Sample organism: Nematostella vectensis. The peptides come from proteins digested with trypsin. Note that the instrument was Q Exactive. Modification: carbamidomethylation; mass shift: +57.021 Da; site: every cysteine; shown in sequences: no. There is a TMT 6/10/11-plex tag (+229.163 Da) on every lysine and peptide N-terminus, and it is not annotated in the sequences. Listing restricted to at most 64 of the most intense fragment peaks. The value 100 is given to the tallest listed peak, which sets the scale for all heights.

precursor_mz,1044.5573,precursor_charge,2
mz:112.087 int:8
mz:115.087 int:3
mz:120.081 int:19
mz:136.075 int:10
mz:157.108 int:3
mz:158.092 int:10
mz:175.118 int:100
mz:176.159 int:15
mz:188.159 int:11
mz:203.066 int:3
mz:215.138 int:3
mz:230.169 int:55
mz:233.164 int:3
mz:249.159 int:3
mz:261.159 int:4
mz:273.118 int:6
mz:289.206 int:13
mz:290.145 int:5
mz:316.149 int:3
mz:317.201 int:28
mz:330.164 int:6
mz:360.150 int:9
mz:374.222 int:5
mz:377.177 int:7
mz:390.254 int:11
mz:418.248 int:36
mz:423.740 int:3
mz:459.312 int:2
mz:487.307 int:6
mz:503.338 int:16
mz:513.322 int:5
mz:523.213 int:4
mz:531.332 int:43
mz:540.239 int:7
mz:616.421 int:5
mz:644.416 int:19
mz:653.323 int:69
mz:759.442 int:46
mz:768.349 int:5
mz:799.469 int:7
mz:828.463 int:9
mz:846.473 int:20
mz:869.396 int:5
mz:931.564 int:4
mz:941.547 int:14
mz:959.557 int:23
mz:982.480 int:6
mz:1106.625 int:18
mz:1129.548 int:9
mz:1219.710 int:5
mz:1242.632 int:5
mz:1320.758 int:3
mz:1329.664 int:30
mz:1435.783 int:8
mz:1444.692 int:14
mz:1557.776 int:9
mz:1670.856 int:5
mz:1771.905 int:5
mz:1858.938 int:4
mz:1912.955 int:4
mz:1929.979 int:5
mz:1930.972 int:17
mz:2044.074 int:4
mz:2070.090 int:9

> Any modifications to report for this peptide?
The answer is no.

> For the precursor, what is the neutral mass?
It is 2087.100 Da, since (m/z − 1.00728) × 2 gives that value.

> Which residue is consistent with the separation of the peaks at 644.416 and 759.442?
Between the peaks lies a gap of 115.026, matching aspartate (D), for which the residue mass is 115.027.

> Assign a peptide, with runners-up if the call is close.
STLIDSLFLTDLYSDR - very high, 99%

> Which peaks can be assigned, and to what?
175.118 = y1 | 290.145 = y2 | 377.177 = y3 | 540.239 = y4 | 653.323 = y5 | 768.349 = y6 | 869.396 = y7 | 982.480 = y8 | 1129.548 = y9 | 1242.632 = y10 | 1329.664 = y11 | 1444.692 = y12 | 1557.776 = y13 | 1670.856 = y14 | 1771.905 = y15 | 317.201 = b1 | 418.248 = b2 | 531.332 = b3 | 644.416 = b4 | 759.442 = b5 | 846.473 = b6 | 959.557 = b7 | 1106.625 = b8 | 1219.710 = b9 | 1320.758 = b10 | 1435.783 = b11 | 157.108 = y1-H2O | 158.092 = y1-NH3 | 273.118 = y2-NH3 | 360.150 = y3-NH3 | 523.213 = y4-NH3 | 513.322 = b3-H2O | 828.463 = b6-H2O | 941.547 = b7-H2O | 289.206 = a1 | 390.254 = a2 | 503.338 = a3 | 616.421 = a4 | 931.564 = a7 | 203.066 = internal-DS | 215.138 = internal-TL | 233.164 = internal-LF-CO | 261.159 = internal-LF | 316.149 = internal-IDS | 330.164 = internal-LTD | 112.087 = R-NH3 immonium | 120.081 = F immonium | 136.075 = Y immonium | 230.169 = cleaved tag